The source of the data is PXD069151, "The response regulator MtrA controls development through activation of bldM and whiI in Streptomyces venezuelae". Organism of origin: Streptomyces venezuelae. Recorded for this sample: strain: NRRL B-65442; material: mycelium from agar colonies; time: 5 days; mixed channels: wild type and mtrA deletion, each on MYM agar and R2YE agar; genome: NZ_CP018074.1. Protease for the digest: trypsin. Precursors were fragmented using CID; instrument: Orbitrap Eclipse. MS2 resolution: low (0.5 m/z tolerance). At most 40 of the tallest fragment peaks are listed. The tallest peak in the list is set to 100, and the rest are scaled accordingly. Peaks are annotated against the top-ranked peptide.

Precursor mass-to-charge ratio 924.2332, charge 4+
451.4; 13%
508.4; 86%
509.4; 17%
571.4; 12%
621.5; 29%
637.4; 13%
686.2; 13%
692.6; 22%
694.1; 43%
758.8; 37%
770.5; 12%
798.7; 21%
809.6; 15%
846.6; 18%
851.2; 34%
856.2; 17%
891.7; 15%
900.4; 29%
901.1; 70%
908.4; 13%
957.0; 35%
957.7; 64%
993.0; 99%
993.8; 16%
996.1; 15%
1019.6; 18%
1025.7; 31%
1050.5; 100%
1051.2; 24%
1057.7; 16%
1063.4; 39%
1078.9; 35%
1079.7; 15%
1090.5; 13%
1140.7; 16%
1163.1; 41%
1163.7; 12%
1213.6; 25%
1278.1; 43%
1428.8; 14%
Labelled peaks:
451.4: y1+
508.4: y2+
621.5: y3+
692.6: y4+
1025.7: y7+
1140.7: y8+
686.2: y10++
798.7: y13++
856.2: y14++
891.7: y15++
1090.5: y19++
846.6: b5+
637.4: b9++
694.1: b10++
758.8: b11++
851.2: b13++
900.4: b14++
957.0: b15++
993.0: b16++
1050.5: b17++
1078.9: b18++
1163.1: b20++
1213.6: b21++
1278.1: b22++
509.4: y2+ isotope
Suggested sequence: [TMTpro]-VVVDEGDRVIEGQVLADGPATEDGEM[Oxidation]ALGK[TMTpro]
How sure: secure, 99%
Modified residues: a TMTpro tag on the N-terminus, oxidation on M26 and a TMTpro tag on K30 | Molecular formula: C145[13C]14H263N37[15N]4O56S | Mass error: -0.7 ppm | Backbone bonds with an ion: 18 of 29 | Protein: DNA-directed RNA polymerase subunit beta (rpoB, A0A5P2AQG2) | Neutral mass: 3692.904 Da